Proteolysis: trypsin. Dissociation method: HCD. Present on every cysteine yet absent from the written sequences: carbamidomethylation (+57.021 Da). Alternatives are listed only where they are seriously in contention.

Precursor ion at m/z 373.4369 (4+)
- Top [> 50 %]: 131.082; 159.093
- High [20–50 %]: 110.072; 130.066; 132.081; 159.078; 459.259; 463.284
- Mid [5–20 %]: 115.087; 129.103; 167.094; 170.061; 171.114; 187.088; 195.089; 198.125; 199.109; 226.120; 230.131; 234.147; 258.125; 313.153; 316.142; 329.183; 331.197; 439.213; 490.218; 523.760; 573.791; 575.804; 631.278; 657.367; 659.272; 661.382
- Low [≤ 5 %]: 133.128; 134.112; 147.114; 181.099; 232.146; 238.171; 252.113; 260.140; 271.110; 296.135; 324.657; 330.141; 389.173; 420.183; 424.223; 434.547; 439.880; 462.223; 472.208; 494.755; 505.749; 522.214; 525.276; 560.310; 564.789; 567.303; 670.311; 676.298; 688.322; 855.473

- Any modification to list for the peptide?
  No, there is none to report.

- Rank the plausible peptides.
  1. SAWTGHGHPTPQSK - 99%

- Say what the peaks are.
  {"y1": 147.11, "y2": 234.15, "y4": 459.26, "y4(2+)": 230.13, "y5": 560.31, "y6": 657.37, "y6(2+)": 329.18, "y9(2+)": 494.76, "y11(2+)": 573.79, "b2": 159.08, "y1-H2O": 129.10, "y11-H2O(2+)": 564.79, "a2": 131.08, "int GH-CO": 167.09, "int PT-CO": 171.11, "int PT-H2O": 181.10, "int GH": 195.09, "int PQ-CO": 198.13, "int PT": 199.11, "int PQ": 226.12, "int GHG": 252.11, "int AW": 258.13, "int TGH": 296.14, "int PQS": 313.15, "int GHGH": 389.17, "int PTPQ": 424.22, "immonium H": 110.07, "immonium W": 159.09}

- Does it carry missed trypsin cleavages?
  There are none.